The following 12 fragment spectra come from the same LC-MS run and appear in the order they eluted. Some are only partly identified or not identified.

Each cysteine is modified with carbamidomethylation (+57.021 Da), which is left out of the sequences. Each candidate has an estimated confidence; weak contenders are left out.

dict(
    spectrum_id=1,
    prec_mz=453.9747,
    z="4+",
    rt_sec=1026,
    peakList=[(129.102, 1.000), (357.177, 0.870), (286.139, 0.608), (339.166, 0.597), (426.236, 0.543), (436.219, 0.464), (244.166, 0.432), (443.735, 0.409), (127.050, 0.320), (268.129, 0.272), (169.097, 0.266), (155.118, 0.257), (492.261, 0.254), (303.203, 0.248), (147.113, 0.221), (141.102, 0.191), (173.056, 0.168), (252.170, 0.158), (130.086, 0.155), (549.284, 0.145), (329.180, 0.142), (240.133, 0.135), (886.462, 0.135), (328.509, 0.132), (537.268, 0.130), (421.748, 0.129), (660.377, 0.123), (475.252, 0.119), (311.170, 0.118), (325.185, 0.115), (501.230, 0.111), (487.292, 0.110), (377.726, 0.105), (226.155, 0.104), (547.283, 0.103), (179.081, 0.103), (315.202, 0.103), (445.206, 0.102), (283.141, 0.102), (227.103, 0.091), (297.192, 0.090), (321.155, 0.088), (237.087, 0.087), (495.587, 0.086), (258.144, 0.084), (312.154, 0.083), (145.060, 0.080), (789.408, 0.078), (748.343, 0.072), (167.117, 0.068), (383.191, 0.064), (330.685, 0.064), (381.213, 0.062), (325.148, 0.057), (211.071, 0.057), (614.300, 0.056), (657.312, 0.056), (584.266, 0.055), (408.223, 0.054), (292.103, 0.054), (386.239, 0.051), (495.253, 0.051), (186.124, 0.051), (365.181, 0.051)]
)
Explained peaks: 147.113 (y1), 303.203 (y3), 475.252 (y5), 660.377 (y7), 330.685 (y7(2+)), 789.408 (y8), 886.462 (y9), 443.735 (y9(2+)), 492.261 (y10(2+)), 328.509 (y10(3+)), 549.284 (y12(2+)), 495.253 (y15(3+)), 547.283 (y17(3+)), 173.056 (b2), 129.102 (y1-H2O), 130.086 (y1-NH3), 145.060 (a2), 584.266 (PEGKGD internal), 495.587 (y15(3+) M+1)
Plausible peptides:
- GDGVKEEGGPPEGKGDGVK at M+1 [0.99]
Chemical formula: C75H122N22O30; Source protein: Filensin (BFSP1, Q06002); Residues: 566-584

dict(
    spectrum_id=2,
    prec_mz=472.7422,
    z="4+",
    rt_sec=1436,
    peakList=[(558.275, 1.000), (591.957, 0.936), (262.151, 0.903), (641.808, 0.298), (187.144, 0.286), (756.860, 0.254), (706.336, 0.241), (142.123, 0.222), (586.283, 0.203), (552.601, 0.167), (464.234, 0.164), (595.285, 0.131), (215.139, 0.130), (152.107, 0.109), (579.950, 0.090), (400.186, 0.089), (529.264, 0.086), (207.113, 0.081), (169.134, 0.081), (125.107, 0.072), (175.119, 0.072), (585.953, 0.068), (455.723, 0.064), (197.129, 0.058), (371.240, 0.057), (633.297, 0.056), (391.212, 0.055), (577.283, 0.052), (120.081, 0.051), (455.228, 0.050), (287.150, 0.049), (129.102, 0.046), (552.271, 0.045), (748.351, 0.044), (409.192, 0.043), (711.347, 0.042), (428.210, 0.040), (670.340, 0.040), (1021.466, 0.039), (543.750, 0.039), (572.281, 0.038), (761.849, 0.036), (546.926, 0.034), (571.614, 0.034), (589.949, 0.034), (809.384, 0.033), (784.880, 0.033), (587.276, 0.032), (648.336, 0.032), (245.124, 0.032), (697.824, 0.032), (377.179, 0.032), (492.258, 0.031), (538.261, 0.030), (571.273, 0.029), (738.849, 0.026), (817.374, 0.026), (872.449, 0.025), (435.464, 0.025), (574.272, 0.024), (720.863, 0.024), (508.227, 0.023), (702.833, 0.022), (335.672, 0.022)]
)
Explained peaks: 175.119 (y1), 262.151 (y2), 377.179 (y3), 670.340 (y5), 335.672 (y5(2+)), 428.210 (y7(2+)), 508.227 (y8(2+)), 543.750 (y9(2+)), 641.808 (y11(2+)), 529.264 (y13(3+)), 558.275 (y14(3+)), 591.957 (y15(3+)), 215.139 (b2), 571.614 (b15(3+)), 245.124 (y2-NH3), 633.297 (y11-NH3(2+)), 711.347 (y12-NH3(2+)), 784.880 (y13-NH3(2+)), 197.129 (b2-H2O), 187.144 (a2), 391.212 (SFR internal), 409.192 (HRD internal), 492.258 (TSFR internal), 120.081 (immonium F)
Plausible peptides:
- LTSFRPVACANHRDSR at M+1 [0.99]
Chemical formula: C78H127N29O24S; Source protein: Beta-crystallin A4 (CRYBA4, P11842); Residues: 105-120

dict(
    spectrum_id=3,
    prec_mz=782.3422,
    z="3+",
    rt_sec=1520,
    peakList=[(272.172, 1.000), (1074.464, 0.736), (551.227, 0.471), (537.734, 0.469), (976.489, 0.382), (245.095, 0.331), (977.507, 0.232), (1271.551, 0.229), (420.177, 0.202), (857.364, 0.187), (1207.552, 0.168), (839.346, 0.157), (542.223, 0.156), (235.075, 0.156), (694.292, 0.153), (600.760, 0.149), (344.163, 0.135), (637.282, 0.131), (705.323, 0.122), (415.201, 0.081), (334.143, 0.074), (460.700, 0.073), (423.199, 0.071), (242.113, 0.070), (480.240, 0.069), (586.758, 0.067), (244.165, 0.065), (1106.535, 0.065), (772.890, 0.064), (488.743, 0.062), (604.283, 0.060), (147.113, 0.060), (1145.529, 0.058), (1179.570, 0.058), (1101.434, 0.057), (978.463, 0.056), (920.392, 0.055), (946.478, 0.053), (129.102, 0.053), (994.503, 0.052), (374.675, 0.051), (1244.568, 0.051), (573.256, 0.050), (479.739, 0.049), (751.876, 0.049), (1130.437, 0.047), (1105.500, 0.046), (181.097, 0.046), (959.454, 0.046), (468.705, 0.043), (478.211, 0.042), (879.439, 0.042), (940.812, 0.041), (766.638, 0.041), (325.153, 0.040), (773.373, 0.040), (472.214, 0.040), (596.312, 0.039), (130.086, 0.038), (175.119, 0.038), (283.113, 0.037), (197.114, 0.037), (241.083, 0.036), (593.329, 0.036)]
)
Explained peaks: 175.119 (y1), 272.172 (y2), 694.292 (y6), 920.392 (y8), 460.700 (y8(2+)), 1074.464 (y10), 537.734 (y10(2+)), 573.256 (y11(2+)), 1244.568 (y12), 857.364 (b8), 551.227 (b10(2+)), 600.760 (b11(2+)), 1271.551 (b12), 596.312 (y6-H3PO4), 879.439 (y9-H3PO4), 976.489 (y10-H3PO4), 488.743 (y10-H3PO4(2+)), 241.083 (b2-H2O), 839.346 (b8-H2O), 420.177 (b8-H2O(2+)), 468.705 (b9-H2O(2+)), 542.223 (b10-H2O(2+)), 1207.552 (b12-CH4SO), 242.113 (GPS internal), 245.095 (PM(ox) internal), 344.163 (PM(ox)V internal), 415.201 (PM(ox)VA internal)
Plausible peptides:
- EEGARGPCPM(ox)VAPGPEGPST(ph)PR [0.80]
- EEGARGPCPM(ox)VAPGPEGPS(ph)TPR [0.10]
Source protein: Filensin (BFSP1, Q06002); Residues: 655-676

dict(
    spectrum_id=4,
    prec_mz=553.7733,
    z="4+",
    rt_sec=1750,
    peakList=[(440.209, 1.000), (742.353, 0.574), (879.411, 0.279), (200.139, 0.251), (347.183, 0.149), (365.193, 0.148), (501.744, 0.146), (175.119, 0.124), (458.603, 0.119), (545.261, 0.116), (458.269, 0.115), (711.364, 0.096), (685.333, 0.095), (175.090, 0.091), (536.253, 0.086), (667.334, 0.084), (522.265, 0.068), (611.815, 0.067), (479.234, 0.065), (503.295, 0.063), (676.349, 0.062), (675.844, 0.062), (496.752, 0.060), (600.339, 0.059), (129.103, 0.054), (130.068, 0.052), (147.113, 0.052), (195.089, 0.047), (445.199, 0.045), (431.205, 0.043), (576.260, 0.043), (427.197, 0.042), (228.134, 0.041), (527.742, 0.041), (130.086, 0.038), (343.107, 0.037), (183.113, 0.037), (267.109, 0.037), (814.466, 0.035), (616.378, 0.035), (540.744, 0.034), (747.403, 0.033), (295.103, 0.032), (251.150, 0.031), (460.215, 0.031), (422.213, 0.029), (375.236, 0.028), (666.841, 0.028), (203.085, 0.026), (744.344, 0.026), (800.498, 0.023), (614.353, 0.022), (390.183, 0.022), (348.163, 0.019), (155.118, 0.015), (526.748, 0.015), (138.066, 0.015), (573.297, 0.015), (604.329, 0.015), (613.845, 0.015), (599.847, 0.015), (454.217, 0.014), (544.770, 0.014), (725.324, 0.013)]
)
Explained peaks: none made
Plausible peptides: unknown

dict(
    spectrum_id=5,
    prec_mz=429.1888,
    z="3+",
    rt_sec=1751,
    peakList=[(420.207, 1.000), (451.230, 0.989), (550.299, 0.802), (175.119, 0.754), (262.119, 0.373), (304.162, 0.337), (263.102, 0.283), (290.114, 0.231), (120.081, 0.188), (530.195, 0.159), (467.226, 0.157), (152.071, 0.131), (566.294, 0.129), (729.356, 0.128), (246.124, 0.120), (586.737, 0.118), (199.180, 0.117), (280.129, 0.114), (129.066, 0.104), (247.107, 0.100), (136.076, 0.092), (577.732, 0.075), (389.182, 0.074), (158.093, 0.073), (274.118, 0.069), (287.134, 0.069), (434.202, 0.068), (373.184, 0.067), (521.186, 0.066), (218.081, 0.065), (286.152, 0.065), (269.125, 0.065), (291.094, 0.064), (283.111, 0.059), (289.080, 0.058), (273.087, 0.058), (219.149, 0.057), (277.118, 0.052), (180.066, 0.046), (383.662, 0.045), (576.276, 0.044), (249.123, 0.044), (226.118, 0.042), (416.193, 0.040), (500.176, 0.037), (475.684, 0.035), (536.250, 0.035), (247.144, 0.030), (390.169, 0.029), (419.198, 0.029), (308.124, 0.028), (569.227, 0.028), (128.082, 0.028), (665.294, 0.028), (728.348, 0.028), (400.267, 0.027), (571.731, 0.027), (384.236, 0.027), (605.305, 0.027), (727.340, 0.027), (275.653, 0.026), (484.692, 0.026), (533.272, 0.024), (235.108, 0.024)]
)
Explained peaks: 175.119 (y1), 304.162 (y2), 530.195 (y9(2+)), 586.737 (y10(2+)), 158.093 (y1-NH3), 286.152 (y2-H2O), 287.134 (y2-NH3), 521.186 (y9-H2O(2+)), 577.732 (y10-H2O(2+)), 199.180 (a2)
Plausible peptides:
- LLSDCANIGER + a calcium ion in place of two protons (+37.947 Da) (site open) [0.25]

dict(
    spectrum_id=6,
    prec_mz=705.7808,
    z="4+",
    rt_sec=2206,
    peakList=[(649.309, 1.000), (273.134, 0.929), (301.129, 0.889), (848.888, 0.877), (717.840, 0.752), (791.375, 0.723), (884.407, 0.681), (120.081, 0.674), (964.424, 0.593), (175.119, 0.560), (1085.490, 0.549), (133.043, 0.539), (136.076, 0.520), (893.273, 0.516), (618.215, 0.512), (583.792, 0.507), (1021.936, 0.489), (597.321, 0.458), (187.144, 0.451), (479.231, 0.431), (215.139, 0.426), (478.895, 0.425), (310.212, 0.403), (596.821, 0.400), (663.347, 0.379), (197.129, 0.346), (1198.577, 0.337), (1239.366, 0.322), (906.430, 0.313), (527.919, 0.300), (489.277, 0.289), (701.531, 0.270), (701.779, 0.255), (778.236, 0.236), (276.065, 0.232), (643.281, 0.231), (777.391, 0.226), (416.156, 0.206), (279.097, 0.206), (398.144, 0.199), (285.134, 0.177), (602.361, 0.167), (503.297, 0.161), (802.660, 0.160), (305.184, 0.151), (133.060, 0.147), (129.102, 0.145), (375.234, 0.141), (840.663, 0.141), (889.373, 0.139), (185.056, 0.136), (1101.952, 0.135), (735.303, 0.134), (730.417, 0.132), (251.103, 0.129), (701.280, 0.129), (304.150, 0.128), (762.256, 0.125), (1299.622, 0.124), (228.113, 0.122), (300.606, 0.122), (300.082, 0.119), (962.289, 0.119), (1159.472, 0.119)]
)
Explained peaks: 175.119 (y1), 375.234 (y3), 489.277 (y4), 649.309 (y5), 717.840 (y11(2+)), 478.895 (y11(3+)), 791.375 (y12(2+)), 527.919 (y12(3+)), 848.888 (y13(2+)), 884.407 (y14(2+)), 964.424 (y15(2+)), 643.281 (y15(3+)), 1021.936 (y16(2+)), 1101.952 (y17(2+)), 1159.472 (y18(2+)), 840.663 (y20(3+)), 301.129 (b2), 416.156 (b3), 618.215 (b5), 893.273 (b7), 1239.366 (b10), 762.256 (b12(2+)), 398.144 (b3-H2O), 300.606 (b5-H2O(2+)), 273.134 (a2), 701.280 (p-H2O(4+)), 701.531 (p-NH3(4+)), 251.103 (YD-CO internal), 276.065 (DC internal), 279.097 (YD internal), 285.134 (FH internal), 120.081 (immonium F), 133.043 (immonium C(cam)), 136.076 (immonium Y), 479.231 (y11(3+) M+1), 701.779 (p-NH3(4+) M+1)
Plausible peptides:
- HYDSDCDCADFHM(ox)YLS(-h2o)RCNSIR [0.70]
- HYDSDCDCADFHM(ox)YLSRCNS(-h2o)IR [0.05]

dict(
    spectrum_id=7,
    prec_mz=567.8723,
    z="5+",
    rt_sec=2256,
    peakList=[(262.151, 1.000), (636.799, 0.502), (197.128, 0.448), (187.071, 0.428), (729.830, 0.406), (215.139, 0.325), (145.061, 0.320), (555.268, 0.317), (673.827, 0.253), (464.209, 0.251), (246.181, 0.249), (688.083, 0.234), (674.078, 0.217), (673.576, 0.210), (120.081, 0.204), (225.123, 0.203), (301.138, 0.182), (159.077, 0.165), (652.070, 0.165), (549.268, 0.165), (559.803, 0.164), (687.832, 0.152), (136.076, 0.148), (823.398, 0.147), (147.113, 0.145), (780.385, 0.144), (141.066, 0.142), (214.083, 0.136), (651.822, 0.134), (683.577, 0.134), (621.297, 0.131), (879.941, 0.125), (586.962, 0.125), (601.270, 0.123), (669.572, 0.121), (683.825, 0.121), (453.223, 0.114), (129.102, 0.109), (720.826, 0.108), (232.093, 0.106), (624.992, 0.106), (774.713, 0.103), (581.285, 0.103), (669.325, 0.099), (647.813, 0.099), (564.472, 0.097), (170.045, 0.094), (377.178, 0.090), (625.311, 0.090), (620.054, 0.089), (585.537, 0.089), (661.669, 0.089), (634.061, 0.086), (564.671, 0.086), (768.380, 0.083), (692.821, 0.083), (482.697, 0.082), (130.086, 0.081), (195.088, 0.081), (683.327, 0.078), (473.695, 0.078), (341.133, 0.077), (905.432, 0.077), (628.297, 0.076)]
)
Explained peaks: 262.151 (y2), 377.178 (y3), 464.209 (y4), 601.270 (y5), 301.138 (y5(2+)), 473.695 (y8(2+)), 628.297 (y11(2+)), 823.398 (y14(2+)), 549.268 (y14(3+)), 879.941 (y15(2+)), 586.962 (y15(3+)), 780.385 (y20(3+)), 145.061 (b2), 232.093 (b3), 482.697 (b10(2+)), 214.083 (b3-H2O), 564.472 (p-NH3(5+)), 120.081 (immonium F), 564.671 (p-NH3(5+) M+1)
Plausible peptides:
- SGSAGHHSDQLLSFRPVLCANHSDSR [0.90]
Chemical formula: C117H183N41O40S; Source protein: Beta-crystallin A2 (CRYBA2, P26444); Residues: 82-107; Specificity: one end was not made by the enzyme

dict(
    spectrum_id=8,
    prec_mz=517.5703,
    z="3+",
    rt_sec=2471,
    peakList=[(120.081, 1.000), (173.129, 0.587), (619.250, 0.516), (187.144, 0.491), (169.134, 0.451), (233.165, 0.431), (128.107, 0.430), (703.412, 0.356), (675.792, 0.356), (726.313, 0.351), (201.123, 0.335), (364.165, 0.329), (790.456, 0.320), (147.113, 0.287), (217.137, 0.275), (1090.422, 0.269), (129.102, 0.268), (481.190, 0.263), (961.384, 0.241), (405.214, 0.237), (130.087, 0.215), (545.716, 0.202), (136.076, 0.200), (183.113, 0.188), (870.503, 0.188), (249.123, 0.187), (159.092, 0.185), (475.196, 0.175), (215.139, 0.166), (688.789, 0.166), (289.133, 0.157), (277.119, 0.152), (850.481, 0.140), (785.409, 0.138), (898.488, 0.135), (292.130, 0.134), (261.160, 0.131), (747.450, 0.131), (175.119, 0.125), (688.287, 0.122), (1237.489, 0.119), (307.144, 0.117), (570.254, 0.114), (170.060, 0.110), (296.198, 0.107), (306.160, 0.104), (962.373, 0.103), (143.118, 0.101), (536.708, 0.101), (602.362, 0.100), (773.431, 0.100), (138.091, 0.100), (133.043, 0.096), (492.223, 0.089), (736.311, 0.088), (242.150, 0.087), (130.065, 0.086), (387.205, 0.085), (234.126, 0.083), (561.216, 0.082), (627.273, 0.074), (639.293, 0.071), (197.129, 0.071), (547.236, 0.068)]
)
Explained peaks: 147.113 (y1), 307.144 (y2), 364.165 (y3), 492.223 (y4), 639.293 (y5), 961.384 (y8), 481.190 (y8(2+)), 1090.422 (y9), 545.716 (y9(2+)), 1237.489 (y10), 619.250 (y10(2+)), 675.792 (y11(2+)), 726.313 (y12(2+)), 201.123 (b2), 129.102 (y1-H2O), 130.087 (y1-NH3), 289.133 (y2-H2O), 475.196 (y4-NH3), 736.311 (y6-NH3), 536.708 (y9-H2O(2+)), 183.113 (b2-H2O), 296.198 (b3-H2O), 173.129 (a2), 187.144 (TL-CO internal), 197.129 (TL-H2O internal), 215.139 (TL internal), 233.165 (LF-CO internal), 249.123 (FE-CO internal), 261.160 (LF internal), 277.119 (FE internal), 120.081 (immonium F), 133.043 (immonium C(cam))
Plausible peptides:
- VTLFEGENFQGCK + a sodium ion in place of a proton (+21.982 Da) (site open) [0.90]
Source protein: Beta-crystallin A2 (CRYBA2, P26444); Residues: 108-120

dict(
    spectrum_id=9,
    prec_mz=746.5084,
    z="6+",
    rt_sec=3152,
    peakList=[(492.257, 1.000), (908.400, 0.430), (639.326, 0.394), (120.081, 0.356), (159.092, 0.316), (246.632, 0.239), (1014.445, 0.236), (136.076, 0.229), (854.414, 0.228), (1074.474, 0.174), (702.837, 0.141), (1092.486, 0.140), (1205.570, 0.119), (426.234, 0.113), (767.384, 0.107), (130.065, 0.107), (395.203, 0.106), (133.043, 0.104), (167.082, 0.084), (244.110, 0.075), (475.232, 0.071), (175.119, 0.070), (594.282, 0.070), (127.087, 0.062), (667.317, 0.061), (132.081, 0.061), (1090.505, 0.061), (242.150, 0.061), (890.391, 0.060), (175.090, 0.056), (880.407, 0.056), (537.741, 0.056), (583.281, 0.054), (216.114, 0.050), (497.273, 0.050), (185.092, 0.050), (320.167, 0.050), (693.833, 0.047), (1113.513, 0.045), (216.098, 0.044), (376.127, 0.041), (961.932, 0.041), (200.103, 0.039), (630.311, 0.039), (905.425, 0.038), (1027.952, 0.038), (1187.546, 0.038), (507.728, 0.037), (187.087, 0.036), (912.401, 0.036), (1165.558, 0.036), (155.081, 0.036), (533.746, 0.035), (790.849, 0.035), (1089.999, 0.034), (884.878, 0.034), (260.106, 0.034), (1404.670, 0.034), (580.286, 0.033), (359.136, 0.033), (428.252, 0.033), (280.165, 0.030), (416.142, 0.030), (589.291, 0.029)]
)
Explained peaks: 175.119 (y1), 395.203 (y3), 492.257 (y4), 246.632 (y4(2+)), 639.326 (y5), 320.167 (y5(2+)), 767.384 (y6), 854.414 (y7), 1014.445 (y8), 507.728 (y8(2+)), 1113.513 (y9), 1089.999 (y19(2+)), 428.252 (b4), 630.311 (b6), 908.400 (b8), 1092.486 (b10), 1205.570 (b11), 667.317 (b12(2+)), 1404.670 (b13), 702.837 (b13(2+)), 475.232 (y4-NH3), 497.273 (b5-H2O), 890.391 (b8-H2O), 1074.474 (b10-H2O), 537.741 (b10-H2O(2+)), 1187.546 (b11-H2O), 594.282 (b11-H2O(2+)), 693.833 (b13-H2O(2+)), 880.407 (a8), 127.087 (PG-CO internal), 155.081 (PG internal), 167.082 (PS-H2O internal), 185.092 (PS internal), 200.103 (QA internal), 216.098 (SQ internal), 216.114 (GW-CO internal), 242.150 (LQ internal), 244.110 (GW internal), 260.106 (VC internal), 359.136 (GWD internal), 376.127 (CSQ internal), 416.142 (DGNE internal), 426.234 (PSLQ internal), 120.081 (immonium F), 133.043 (immonium C(cam)), 136.076 (immonium Y), 159.092 (immonium W), 1090.505 (y19(2+) M+1)
Plausible peptides:
- KGELSDDYPSLQAMGWDGNEVGSFHVHSGAWVCSQFPGYR at M+3 [0.85]
Chemical formula: C198H280N54O62S2; Source protein: Beta-crystallin A4 (CRYBA4, P11842); Residues: 133-172

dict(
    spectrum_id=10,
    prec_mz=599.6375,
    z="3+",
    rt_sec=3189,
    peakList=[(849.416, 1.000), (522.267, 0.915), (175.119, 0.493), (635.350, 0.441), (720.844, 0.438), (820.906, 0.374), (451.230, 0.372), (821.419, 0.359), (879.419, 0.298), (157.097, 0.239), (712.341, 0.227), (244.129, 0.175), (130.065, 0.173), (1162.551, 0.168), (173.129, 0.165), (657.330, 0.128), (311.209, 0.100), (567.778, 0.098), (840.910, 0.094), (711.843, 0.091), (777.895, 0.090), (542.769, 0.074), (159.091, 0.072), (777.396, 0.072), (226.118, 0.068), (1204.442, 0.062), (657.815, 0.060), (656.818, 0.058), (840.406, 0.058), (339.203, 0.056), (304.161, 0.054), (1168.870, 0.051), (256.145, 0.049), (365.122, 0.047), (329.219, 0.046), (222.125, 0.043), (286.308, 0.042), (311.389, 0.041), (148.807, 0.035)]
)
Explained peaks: 175.119 (y1), 304.161 (y2), 451.230 (y3), 226.118 (y3(2+)), 522.267 (y4), 635.350 (y5), 656.818 (y11(2+)), 720.844 (y12(2+)), 777.396 (y13(2+)), 820.906 (y14(2+)), 849.416 (y15(2+)), 157.097 (b2), 244.129 (b3), 879.419 (b9), 1162.551 (b11), 711.843 (y12-H2O(2+)), 712.341 (y12-NH3(2+)), 840.406 (y15-H2O(2+)), 840.910 (y15-NH3(2+)), 339.203 (b4-H2O), 159.091 (immonium W), 777.895 (y13(2+) M+1)
Plausible peptides:
- VGSIQVESGPWLAFER with a sodium ion in place of a proton (+21.982 Da); the site is not settled [0.90]
Source protein: Beta-crystallin B3 (CRYBB3, P19141); Residues: 56-71

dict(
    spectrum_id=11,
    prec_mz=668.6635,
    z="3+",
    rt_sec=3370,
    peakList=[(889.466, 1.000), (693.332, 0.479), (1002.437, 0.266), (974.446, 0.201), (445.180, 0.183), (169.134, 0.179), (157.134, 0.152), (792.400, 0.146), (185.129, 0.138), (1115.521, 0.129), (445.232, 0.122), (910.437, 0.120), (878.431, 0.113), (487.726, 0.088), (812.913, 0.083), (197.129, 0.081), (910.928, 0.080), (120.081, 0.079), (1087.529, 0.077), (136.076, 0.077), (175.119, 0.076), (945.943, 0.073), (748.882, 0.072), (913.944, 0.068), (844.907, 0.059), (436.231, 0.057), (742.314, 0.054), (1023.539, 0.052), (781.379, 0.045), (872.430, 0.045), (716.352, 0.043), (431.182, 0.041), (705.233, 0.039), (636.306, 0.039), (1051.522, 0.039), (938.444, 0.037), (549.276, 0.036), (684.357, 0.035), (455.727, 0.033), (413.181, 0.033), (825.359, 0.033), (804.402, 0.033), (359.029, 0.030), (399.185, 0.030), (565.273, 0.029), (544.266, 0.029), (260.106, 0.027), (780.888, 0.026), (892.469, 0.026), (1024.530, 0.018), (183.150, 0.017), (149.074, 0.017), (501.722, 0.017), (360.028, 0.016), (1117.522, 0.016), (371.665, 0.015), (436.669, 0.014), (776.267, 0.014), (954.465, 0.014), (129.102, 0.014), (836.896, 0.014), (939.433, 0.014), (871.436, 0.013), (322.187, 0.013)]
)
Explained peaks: 175.119 (y1), 322.187 (y2), 436.231 (y3), 565.273 (y4), 636.306 (y5), 693.332 (y6), 792.400 (y7), 889.466 (y8), 445.232 (y8(2+)), 780.888 (y13(2+)), 844.907 (y14(2+)), 910.437 (y15(2+)), 945.943 (y16(2+)), 185.129 (b2), 742.314 (b6), 1002.437 (b8), 1115.521 (b9), 871.436 (y8-H2O), 872.430 (y8-NH3), 748.882 (y13-CH4SO(2+)), 812.913 (y14-CH4SO(2+)), 878.431 (y15-CH4SO(2+)), 913.944 (y16-CH4SO(2+)), 825.359 (b7-CH4SO), 938.444 (b8-CH4SO), 1051.522 (b9-CH4SO), 157.134 (a2), 974.446 (a8), 1087.529 (a9), 169.134 (PV-CO internal), 197.129 (PV internal), 260.106 (MQ internal), 120.081 (immonium F)
Plausible peptides:
- LAMQEFM(ox)ILPVGAENFR with a sodium ion in place of a proton (+21.982 Da) (unlocalised) [0.90]
Source protein: Alpha-enolase (ENO1, Q9XSJ4); Residues: 163-179

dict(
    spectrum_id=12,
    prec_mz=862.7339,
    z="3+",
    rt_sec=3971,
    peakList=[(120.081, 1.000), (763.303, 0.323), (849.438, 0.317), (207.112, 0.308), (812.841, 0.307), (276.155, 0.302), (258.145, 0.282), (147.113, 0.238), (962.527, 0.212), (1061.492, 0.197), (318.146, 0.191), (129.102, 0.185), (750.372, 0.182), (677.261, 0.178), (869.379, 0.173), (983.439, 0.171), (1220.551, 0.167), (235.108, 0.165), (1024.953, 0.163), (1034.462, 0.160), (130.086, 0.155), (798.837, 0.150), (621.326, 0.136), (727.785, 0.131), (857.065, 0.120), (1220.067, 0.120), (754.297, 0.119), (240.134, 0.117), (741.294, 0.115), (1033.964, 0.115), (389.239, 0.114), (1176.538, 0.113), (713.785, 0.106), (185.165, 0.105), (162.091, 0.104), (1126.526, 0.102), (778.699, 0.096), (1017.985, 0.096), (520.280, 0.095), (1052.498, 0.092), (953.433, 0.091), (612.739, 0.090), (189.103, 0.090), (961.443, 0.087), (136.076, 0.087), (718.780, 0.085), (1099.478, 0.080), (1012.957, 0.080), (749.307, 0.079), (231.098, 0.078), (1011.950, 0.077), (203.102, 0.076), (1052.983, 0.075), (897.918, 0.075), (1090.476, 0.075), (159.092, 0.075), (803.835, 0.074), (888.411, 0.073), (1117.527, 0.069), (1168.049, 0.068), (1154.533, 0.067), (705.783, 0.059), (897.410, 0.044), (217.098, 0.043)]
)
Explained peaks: 147.113 (y1), 276.155 (y2), 389.239 (y3), 520.280 (y4), 621.326 (y5), 750.372 (y6), 849.438 (y7), 962.527 (y8), 897.410 (y15(2+)), 961.443 (y16(2+)), 1017.985 (y17(2+)), 1061.492 (y18(2+)), 1176.538 (y20(2+)), 1220.067 (y21(2+)), 235.108 (b2), 129.102 (y1-H2O), 130.086 (y1-NH3), 258.145 (y2-H2O), 888.411 (y15-H2O(2+)), 1052.498 (y18-H2O(2+)), 1052.983 (y18-NH3(2+)), 217.098 (b2-H2O), 318.146 (b3-H2O), 207.112 (a2), 857.065 (p-NH3(3+)), 203.102 (TE-CO internal), 231.098 (TE internal), 120.081 (immonium F), 136.076 (immonium Y), 897.918 (y15(2+) M+1)
Plausible peptides:
- FSTESIQTYEETAVIVETMIEK with a calcium ion in place of two protons (+37.947 Da) (unlocalised) [0.90]
Source protein: Filensin (BFSP1, Q06002); Residues: 720-741

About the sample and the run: Sample from Bos taurus. The study characterises proteins that may form the extracellular diffusion barrier in the bovine lens. Three regions of the lens cortex, defined by dye penetration, were isolated by laser capture microdissection. Soluble and insoluble protein fractions from each region were compared by quantitative proteomics. Enzyme: trypsin. Which instrument and fragmentation? Q Exactive Plus and HCD.